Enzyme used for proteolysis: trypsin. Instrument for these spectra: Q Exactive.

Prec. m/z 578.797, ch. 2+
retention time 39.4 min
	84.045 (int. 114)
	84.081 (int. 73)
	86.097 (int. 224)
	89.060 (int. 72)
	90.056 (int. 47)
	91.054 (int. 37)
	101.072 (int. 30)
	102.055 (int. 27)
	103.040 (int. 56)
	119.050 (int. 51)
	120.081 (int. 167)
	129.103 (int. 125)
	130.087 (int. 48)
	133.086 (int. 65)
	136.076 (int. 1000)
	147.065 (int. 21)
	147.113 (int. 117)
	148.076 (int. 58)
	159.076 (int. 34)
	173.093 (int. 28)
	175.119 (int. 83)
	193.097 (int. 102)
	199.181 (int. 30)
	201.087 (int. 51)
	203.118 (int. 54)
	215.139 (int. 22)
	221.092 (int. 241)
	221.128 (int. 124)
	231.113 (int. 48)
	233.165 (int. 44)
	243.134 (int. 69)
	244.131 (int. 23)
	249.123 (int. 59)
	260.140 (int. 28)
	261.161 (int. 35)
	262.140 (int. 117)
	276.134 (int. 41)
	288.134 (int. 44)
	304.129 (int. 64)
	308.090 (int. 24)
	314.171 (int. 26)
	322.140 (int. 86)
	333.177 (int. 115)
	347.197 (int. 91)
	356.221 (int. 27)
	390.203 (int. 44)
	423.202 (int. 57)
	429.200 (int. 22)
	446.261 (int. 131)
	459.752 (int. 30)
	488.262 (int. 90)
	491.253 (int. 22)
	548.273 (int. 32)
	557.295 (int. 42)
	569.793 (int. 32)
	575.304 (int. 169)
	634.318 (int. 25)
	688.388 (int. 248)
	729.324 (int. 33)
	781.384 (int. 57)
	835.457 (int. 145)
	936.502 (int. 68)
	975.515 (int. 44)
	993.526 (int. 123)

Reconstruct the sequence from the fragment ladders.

The precursor appears at m/z 578.797 with charge 2+; its neutral mass is 1155.579 Da.

The y ladder begins at 19.018 (water plus a proton) and is read from the C-terminus:
y1 147.113: +128.095 = K
y2 262.140: +115.027 = D
y3 333.177: +71.037 = A
y4 446.261: +113.084 = L/I
y5 575.304: +129.043 = E
y6 688.388: +113.084 = L/I
y7 835.457: +147.069 = F
y8 936.502: +101.045 = T
y9 993.526: +57.024 = G
Last y -> MH+ (whole peptide): 163.06 = Y

The b ladder begins at 1.007 (a proton) and is read from the N-terminus:
b2 221.092: +220.085 = a gap consistent with G + Y
b3 322.140: +101.048 = T

The peptide comes out as YGTFIELADK, calculated mass 1155.581 Da. Note that the steps do not separate L from I.

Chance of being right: 99%
Fragment matches:
- y1, 147.113
- y2, 262.140
- y3, 333.177
- y4, 446.261
- y5, 575.304
- y6, 688.388
- y7, 835.457
- y8, 936.502
- y9, 993.526
- b2, 221.092
- b3, 322.140
- y1-H2O, 129.103
- y1-NH3, 130.087
- y2-H2O, 244.131
- y5-H2O, 557.295
- y8-H2O++, 459.752
- y9-H2O, 975.515
- y9-H2O++, 488.262
- b3-H2O, 304.129
- a2, 193.097
- prec-H2O++, 569.793
- int. GT, 159.076
- int. IE-CO, 215.139
- int. TF-CO, 221.128
- int. TF-H2O, 231.113
- int. FI-CO, 233.165
- int. IE, 243.134
- int. TF, 249.123
- int. FI, 261.161
- int. ELA, 314.171
- int. IEL, 356.221
- int. FIE, 390.203
- int. ELAD, 429.200
- int. TFIE, 491.253
- Imm-E-H2O, 84.045
- Imm-K-NH3, 84.081
- Imm-L/I, 86.097
- Imm-E, 102.055
- Imm-F, 120.081
- Imm-Y, 136.076